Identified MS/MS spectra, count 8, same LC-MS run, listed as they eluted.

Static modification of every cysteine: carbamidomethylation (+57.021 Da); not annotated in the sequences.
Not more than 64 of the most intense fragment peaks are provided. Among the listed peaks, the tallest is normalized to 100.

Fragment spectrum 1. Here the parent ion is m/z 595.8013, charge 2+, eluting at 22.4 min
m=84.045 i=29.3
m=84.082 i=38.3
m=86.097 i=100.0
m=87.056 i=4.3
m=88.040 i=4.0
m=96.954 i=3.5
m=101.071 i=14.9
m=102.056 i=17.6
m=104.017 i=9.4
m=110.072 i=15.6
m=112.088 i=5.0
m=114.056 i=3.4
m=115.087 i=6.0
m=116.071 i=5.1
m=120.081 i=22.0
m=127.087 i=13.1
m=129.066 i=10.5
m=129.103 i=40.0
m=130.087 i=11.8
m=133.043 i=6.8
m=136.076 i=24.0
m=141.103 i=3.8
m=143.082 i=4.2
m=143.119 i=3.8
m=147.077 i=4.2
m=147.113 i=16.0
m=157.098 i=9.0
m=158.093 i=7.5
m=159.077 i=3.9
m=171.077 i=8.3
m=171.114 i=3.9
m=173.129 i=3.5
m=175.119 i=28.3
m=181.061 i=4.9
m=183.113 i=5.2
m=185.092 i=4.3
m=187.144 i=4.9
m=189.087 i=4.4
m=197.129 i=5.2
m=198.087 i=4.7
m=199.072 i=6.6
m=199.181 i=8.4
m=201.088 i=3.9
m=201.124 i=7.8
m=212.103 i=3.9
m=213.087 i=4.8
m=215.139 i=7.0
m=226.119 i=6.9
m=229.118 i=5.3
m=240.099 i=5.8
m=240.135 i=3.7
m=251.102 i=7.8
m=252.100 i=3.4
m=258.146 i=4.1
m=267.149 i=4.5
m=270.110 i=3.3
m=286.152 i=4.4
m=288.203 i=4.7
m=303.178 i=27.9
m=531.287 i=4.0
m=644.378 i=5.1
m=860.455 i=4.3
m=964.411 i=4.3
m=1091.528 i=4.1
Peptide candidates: {"VGSSTDLIDQR": "90%"}
Modifications: none
Theoretical neutral mass: 1189.5939 Da
Precursor error: -4.9 ppm
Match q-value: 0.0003
Fragment ions:
84.045 → Q-NH3 immonium
86.097 → L/I immonium
88.040 → D immonium
101.071 → Q immonium
112.088 → R-NH3 immonium
129.103 → a2
157.098 → b2
158.093 → y1-NH3
175.119 → y1
226.119 → b3-H2O
286.152 → y2-NH3
303.178 → y2
531.287 → y4
644.378 → y5
860.455 → y7
1091.528 → y10

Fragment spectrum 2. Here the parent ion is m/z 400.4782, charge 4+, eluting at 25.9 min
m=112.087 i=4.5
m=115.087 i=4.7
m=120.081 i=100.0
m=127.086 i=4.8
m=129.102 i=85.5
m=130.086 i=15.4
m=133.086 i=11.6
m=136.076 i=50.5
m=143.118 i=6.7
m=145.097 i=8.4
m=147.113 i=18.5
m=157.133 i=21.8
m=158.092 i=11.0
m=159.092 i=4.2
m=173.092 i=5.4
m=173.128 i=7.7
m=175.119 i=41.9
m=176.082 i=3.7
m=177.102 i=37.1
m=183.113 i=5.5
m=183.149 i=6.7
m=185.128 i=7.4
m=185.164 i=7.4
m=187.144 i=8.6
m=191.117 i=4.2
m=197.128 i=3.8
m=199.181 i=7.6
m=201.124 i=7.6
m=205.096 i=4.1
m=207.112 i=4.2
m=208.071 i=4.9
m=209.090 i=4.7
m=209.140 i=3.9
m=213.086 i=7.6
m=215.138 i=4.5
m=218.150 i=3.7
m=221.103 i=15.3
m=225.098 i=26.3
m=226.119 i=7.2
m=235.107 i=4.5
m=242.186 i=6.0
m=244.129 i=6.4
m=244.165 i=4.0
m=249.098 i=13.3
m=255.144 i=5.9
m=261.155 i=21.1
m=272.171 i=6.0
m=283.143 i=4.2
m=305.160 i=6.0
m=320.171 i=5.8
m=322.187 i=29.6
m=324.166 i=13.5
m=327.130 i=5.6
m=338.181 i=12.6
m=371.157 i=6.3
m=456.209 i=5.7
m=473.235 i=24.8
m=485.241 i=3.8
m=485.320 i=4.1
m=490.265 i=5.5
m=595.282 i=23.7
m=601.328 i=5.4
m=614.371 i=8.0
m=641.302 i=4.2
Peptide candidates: {"LSHVYTAILKPDNK": "90%"}
Modifications: none
Theoretical neutral mass: 1597.8828 Da
Precursor error: +0.6 ppm
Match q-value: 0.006
Fragment ions:
129.102 → y1-H2O
130.086 → y1-NH3
136.076 → Y immonium
147.113 → y1
173.128 → a2
183.113 → b2-H2O
201.124 → b2
244.129 → y2-NH3
261.155 → y2
320.171 → b3-H2O
324.166 → int. SHV
327.130 → int. PDN
338.181 → b3
456.209 → y4-NH3
473.235 → y4
601.328 → y5

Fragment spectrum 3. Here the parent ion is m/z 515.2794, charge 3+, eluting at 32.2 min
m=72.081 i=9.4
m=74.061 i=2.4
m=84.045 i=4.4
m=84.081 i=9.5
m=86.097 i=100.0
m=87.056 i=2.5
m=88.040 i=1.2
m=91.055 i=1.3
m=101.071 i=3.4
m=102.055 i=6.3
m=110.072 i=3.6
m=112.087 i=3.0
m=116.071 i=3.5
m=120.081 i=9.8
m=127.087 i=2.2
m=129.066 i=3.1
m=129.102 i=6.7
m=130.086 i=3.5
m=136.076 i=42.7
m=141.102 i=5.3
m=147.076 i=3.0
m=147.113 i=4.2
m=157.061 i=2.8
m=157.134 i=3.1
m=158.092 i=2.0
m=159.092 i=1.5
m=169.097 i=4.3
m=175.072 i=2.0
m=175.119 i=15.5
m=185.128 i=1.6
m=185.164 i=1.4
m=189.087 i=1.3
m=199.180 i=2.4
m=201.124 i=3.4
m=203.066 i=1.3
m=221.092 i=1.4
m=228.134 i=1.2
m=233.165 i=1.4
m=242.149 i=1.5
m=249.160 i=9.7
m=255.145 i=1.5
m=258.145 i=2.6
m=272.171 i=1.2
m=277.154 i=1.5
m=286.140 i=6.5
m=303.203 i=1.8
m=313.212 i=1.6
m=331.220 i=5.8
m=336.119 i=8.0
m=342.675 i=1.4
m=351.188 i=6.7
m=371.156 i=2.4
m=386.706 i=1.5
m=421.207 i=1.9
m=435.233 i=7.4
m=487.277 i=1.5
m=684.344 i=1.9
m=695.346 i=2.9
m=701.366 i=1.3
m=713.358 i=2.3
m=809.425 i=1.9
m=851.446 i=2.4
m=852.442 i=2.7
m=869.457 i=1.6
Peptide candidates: {"IYGDIIPAPASDRR": "90%"}
Modifications: none
Theoretical neutral mass: 1542.8154 Da
Precursor error: +0.6 ppm
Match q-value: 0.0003
Fragment ions:
86.097 → L/I immonium
88.040 → D immonium
112.087 → R-NH3 immonium
136.076 → Y immonium
141.102 → int. PA-CO
158.092 → y1-NH3
169.097 → int. PA
175.072 → int. SD-CO
175.119 → y1
203.066 → int. SD
221.092 → int. YG
249.160 → a2
277.154 → b2
286.140 → int. GDI
313.212 → y2-H2O
331.220 → y2
336.119 → int. YGD
342.675 → y6-NH3²⁺
351.188 → y6²⁺
371.156 → int. PASD
386.706 → y7²⁺
435.233 → y8²⁺
684.344 → y6-NH3
701.366 → y6
851.446 → y8-H2O
869.457 → y8

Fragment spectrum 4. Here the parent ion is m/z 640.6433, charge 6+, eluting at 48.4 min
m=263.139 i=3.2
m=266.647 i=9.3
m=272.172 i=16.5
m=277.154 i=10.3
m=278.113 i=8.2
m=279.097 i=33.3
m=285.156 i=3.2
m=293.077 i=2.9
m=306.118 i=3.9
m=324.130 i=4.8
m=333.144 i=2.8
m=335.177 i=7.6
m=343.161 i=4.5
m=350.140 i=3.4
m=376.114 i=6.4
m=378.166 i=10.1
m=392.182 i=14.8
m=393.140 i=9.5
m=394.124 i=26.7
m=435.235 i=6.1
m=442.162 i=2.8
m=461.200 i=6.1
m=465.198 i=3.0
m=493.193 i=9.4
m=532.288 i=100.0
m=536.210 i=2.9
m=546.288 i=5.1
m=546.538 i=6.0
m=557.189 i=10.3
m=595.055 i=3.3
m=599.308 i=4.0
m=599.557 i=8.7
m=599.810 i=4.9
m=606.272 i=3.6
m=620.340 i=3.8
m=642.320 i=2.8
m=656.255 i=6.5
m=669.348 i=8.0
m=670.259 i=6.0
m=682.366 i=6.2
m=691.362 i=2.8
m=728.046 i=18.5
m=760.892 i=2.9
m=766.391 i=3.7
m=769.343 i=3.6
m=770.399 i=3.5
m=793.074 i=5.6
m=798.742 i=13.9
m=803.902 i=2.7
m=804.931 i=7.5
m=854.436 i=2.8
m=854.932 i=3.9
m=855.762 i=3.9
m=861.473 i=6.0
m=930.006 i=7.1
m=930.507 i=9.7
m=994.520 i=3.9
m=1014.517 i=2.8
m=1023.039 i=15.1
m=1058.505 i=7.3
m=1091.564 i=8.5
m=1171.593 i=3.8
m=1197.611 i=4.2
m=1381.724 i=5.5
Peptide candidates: {"IYDYDVYNDLGNPDHGEHLARPILGGSSTHPYPR": "99%"}
Modifications: none
Theoretical neutral mass: 3837.8135 Da
Precursor error: +0.7 ppm
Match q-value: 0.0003
Fragment ions:
263.139 → int. VY
266.647 → y4²⁺
272.172 → y2
277.154 → b2
278.113 → int. YN
279.097 → int. YD
285.156 → int. LGN
306.118 → int. HGE-H2O
324.130 → int. HGE
335.177 → y5²⁺
343.161 → int. NDL
378.166 → int. YDV
392.182 → b3
393.140 → int. YND
394.124 → int. DYD
435.235 → y3
442.162 → int. YDY
493.193 → int. DYDV
532.288 → y4
536.210 → int. PDHGE
557.189 → int. YDYD
620.340 → y17³⁺
669.348 → y5
682.366 → y19³⁺
691.362 → y13²⁺
728.046 → y20³⁺
760.892 → y14-NH3²⁺
766.391 → y21³⁺
769.343 → b6
770.399 → y6
798.742 → y22³⁺
804.931 → y15²⁺
855.762 → y24³⁺
861.473 → y16²⁺
930.006 → y17²⁺
930.507 → y17²⁺ 13C
994.520 → y18²⁺
1014.517 → y19-NH3²⁺
1023.039 → y19²⁺
1058.505 → y10
1091.564 → y20²⁺
1171.593 → y11
1197.611 → y22²⁺
1381.724 → y13

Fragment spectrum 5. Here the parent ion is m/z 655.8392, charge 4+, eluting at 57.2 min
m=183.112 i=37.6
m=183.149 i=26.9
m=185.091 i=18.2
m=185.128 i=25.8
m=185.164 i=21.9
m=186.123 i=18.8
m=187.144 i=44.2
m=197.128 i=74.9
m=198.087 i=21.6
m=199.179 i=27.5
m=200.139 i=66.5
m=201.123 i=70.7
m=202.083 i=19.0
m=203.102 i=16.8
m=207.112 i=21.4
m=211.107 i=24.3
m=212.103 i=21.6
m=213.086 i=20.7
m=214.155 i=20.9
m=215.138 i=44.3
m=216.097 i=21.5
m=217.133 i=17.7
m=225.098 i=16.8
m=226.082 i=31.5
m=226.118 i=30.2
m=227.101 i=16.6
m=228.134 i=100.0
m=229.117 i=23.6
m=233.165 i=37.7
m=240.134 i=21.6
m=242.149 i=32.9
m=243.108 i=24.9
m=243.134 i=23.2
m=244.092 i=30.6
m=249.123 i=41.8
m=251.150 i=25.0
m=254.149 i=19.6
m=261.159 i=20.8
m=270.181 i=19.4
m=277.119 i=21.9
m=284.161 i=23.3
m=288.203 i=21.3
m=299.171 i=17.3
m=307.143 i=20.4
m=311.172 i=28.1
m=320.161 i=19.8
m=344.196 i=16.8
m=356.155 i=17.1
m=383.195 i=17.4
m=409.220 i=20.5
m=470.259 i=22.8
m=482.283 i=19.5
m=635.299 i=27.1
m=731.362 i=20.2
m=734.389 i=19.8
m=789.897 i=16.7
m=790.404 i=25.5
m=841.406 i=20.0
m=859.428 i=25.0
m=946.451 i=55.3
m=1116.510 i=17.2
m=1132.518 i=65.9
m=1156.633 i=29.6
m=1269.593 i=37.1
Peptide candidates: {"GIVQNIATASSPVLHWSQGHQFSR": "90%"}
Modifications: none
Theoretical neutral mass: 2619.3306 Da
Precursor error: -1.1 ppm
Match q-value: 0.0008
Fragment ions:
270.181 → b3
409.220 → y3
635.299 → y10²⁺
731.362 → y6
789.897 → y13²⁺
790.404 → y13²⁺ 13C
841.406 → y7-H2O
859.428 → y7
946.451 → y8
1132.518 → y9
1269.593 → y10

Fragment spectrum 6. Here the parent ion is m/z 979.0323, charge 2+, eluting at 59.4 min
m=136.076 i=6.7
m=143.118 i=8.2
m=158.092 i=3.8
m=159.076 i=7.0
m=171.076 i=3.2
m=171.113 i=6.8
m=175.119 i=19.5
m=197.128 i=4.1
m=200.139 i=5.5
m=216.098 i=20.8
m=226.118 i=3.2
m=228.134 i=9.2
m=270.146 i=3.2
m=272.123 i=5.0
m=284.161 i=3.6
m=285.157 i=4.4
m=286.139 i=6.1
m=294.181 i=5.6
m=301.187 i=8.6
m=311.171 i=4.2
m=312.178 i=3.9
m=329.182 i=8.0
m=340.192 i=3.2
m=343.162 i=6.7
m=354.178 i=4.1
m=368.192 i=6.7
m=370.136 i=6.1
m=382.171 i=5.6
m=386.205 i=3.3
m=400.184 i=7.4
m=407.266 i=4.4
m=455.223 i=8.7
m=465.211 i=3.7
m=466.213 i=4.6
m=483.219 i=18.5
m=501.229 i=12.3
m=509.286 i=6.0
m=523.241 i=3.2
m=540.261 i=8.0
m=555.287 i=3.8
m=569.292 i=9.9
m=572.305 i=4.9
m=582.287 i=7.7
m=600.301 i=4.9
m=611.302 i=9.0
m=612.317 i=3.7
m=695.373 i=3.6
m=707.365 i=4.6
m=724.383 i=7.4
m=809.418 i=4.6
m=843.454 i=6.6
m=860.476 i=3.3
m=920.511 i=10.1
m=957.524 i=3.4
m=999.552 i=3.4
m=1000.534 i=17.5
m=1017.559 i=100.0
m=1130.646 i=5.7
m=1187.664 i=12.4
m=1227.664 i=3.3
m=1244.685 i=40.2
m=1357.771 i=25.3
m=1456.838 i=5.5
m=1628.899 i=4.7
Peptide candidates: {"TGGLGDVLGGLPPVLAGNGHR": "99%"}
Modifications: none
Theoretical neutral mass: 1956.0541 Da
Precursor error: -2.1 ppm
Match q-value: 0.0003
Fragment ions:
143.118 → int. GL-CO
158.092 → y1-NH3
159.076 → b2
171.113 → int. GL
175.119 → y1
197.128 → int. PV
216.098 → b3
228.134 → int. GGL
272.123 → int. GDV
285.157 → int. GGLG
286.139 → int. LGD
294.181 → int. PPV
301.187 → a4
311.171 → b4-H2O
312.178 → y2
329.182 → b4
343.162 → int. GLGD
368.192 → b5-H2O
386.205 → b5
407.266 → int. LPPV
466.213 → y4-NH3
483.219 → b6-H2O
501.229 → b6
509.286 → y10²⁺
523.241 → y5-NH3
540.261 → y5
572.305 → a7
582.287 → b7-H2O
600.301 → b7
611.302 → y6
695.373 → b8-H2O
707.365 → y7-NH3
724.383 → y7
809.418 → b10-H2O
920.511 → y9
1000.534 → y10-NH3
1017.559 → y10
1130.646 → y11
1187.664 → y12
1227.664 → y13-NH3
1244.685 → y13
1357.771 → y14
1456.838 → y15
1628.899 → y17

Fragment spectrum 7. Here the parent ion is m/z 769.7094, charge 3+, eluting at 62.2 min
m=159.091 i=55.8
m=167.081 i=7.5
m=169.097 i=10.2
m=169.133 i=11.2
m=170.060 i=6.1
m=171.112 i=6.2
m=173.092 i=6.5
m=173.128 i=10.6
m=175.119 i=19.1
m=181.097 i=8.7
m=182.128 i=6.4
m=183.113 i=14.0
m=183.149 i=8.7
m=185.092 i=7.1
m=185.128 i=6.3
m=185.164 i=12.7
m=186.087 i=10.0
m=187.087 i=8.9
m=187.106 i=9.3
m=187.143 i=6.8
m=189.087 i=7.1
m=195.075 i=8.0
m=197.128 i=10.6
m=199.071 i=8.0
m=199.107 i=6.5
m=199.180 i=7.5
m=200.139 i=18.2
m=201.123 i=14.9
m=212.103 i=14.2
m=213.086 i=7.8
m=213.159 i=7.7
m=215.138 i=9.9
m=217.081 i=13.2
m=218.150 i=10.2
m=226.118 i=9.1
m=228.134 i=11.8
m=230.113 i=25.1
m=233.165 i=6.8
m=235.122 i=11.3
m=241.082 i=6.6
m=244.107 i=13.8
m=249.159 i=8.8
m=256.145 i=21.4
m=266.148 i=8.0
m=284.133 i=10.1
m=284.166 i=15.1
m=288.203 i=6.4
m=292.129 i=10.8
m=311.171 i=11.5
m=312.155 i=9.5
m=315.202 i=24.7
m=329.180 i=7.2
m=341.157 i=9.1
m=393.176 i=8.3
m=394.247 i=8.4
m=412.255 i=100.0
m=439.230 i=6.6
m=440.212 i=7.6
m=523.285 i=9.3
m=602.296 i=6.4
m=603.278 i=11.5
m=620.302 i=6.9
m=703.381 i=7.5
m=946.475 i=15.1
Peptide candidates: {"QVTQYISEEPWGWYQPPAK": "90%"}
Modifications: none
Theoretical neutral mass: 2306.1008 Da
Precursor error: +2.4 ppm
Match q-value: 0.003
Fragment ions:
159.091 → W immonium
169.097 → int. PA
189.087 → int. SE-CO
199.071 → int. SE-H2O
200.139 → a2
201.123 → y2-NH3
212.103 → int. TQ-H2O
217.081 → int. SE
218.150 → y2
226.118 → int. QP
228.134 → b2
230.113 → int. TQ
244.107 → int. WG
266.148 → int. PPA
292.129 → int. QY
311.171 → b3-H2O
312.155 → b3-NH3
315.202 → y3
329.180 → b3
393.176 → int. TQY
394.247 → y4-H2O
412.255 → y4
439.230 → b4-H2O
440.212 → b4-NH3
523.285 → y5-NH3
602.296 → b5-H2O
603.278 → b5-NH3
620.302 → b5
703.381 → y6
946.475 → y8

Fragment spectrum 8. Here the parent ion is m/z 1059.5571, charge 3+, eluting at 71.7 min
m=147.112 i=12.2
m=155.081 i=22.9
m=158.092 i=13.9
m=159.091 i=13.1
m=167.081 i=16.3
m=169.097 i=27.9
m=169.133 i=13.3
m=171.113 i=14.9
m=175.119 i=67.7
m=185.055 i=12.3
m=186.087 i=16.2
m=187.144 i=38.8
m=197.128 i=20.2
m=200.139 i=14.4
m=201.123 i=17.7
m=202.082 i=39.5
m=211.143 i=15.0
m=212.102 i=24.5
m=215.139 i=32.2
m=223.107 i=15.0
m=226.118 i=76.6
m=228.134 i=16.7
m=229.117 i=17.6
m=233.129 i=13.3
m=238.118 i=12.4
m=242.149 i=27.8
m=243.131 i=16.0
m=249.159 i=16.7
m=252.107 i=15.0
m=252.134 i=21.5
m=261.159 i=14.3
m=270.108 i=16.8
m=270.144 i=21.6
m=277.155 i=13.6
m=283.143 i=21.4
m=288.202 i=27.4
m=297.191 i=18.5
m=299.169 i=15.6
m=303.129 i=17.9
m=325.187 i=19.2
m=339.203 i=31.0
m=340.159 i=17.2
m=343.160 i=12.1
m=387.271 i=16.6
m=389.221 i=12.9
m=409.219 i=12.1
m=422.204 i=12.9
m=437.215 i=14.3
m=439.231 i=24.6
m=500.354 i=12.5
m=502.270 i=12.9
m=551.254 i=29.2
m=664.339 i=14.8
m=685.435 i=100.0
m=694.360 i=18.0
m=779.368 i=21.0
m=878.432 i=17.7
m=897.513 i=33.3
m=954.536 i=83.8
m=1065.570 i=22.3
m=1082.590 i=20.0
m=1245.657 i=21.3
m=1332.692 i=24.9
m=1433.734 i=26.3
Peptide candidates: {"SNTPGAVNPQLYLQFLTSYQGPDGQLVLR": "90%"}
Modifications: none
Theoretical neutral mass: 3175.6302 Da
Precursor error: +6.1 ppm
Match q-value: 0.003
Fragment ions:
158.092 → y1-NH3
175.119 → y1
185.055 → b2-NH3
202.082 → b2
226.118 → int. PGA
228.134 → int. GAV
270.108 → int. GPD
288.202 → y2
299.169 → int. GQL
303.129 → b3
325.187 → int. PGAV
339.203 → int. PQL
340.159 → int. NPQ
387.271 → y3
389.221 → int. LQF
439.231 → int. VNPQ
500.354 → y4
685.435 → y6
897.513 → y8
954.536 → y9
1065.570 → y10-NH3
1082.590 → y10
1245.657 → y11
1332.692 → y12
1433.734 → y13

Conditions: Cleavage enzyme: trypsin. Fragmented by HCD.